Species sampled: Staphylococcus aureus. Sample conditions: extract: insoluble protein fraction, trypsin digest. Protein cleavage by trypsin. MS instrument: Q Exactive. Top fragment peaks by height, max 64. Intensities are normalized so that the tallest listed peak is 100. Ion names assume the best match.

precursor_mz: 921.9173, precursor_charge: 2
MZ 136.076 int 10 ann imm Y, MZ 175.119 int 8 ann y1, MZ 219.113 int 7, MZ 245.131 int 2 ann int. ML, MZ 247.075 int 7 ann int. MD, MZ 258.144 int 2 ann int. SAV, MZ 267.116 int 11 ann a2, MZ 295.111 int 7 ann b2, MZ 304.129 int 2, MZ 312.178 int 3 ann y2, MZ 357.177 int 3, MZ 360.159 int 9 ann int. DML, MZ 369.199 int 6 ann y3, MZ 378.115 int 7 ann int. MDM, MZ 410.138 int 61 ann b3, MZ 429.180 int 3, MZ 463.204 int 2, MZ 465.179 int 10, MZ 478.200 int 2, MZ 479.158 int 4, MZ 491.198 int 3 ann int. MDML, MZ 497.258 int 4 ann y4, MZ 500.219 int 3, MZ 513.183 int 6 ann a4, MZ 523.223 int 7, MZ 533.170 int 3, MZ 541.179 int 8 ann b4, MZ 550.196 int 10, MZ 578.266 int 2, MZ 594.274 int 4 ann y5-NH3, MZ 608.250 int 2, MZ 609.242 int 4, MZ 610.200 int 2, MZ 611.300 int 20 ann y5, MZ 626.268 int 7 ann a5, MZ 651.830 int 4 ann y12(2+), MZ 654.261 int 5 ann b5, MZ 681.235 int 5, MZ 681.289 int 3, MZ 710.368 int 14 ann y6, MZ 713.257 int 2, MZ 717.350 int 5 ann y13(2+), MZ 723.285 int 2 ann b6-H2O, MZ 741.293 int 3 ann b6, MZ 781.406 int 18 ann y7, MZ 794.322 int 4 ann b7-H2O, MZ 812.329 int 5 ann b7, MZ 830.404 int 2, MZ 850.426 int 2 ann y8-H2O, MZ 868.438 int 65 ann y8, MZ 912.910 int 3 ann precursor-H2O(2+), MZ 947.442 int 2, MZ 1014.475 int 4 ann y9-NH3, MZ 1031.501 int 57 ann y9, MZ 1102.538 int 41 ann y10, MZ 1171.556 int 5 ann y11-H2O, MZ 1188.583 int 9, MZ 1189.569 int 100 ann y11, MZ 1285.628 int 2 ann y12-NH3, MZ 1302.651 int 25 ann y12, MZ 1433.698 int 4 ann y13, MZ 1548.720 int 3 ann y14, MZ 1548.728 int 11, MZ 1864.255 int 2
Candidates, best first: {"YMDMLSAYSAVNQGHR": "firm"}
Error: +0.6 ppm
Share of listed intensity explained: 84%
Bonds covered: 14 of 15
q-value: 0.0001
Organism: Staphylococcus aureus
Order not shown by the fragments: Y1-M2